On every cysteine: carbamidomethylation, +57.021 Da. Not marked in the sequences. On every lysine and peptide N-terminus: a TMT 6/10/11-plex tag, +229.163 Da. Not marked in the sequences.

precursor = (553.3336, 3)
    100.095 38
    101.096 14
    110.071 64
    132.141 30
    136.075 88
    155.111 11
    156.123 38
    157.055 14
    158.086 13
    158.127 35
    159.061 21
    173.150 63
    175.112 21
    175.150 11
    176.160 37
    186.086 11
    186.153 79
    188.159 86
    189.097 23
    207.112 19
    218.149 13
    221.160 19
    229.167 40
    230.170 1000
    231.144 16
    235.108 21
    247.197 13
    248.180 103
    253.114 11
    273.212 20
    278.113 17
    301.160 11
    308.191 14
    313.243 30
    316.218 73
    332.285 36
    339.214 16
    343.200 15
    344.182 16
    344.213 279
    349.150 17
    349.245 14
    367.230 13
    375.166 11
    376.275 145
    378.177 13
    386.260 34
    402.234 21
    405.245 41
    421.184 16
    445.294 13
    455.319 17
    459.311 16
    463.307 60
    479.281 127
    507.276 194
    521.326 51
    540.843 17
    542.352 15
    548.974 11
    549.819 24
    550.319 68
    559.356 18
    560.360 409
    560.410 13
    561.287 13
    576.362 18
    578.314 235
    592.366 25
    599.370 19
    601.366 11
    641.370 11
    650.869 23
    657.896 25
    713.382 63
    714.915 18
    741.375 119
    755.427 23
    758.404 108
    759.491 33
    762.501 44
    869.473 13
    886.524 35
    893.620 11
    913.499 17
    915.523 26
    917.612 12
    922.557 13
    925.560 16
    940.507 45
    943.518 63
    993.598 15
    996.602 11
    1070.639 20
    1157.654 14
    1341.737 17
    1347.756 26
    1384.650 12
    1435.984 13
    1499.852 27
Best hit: NYAYKPSK [0.99]
Mass error: -1.1 ppm
Intensity explained: 61%
Backbone bonds with an ion: 7 of 7
Species: Homo sapiens
Observed mass: 1656.979 Da
Order taken from the database: none
Peaks accounted for:
- whole tag, 230.170
- y3, 560.360
- b1, 344.213
- b3, 578.314
- b2, 507.276
- y1, 376.275
- a2, 479.281
- b4, 741.375
- immonium Y, 136.075
- a1, 316.218
- a3, 550.319
- a4, 713.382
- y2, 463.307
- int(AYK), 592.366
- y7(2+), 657.896
- b5(2+), 549.819
- int(YAYK), 755.427
- y6(2+), 576.362
- y5(2+), 540.843
- y4(2+), 459.311
- y3-H2O, 542.352
- b3-NH3, 561.287
- y2-H2O, 445.294
- y4, 917.612

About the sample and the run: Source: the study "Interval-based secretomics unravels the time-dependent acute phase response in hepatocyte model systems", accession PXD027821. In terms of species, the sample is from Homo sapiens. Cleaved with trypsin. Which instrument? Q Exactive.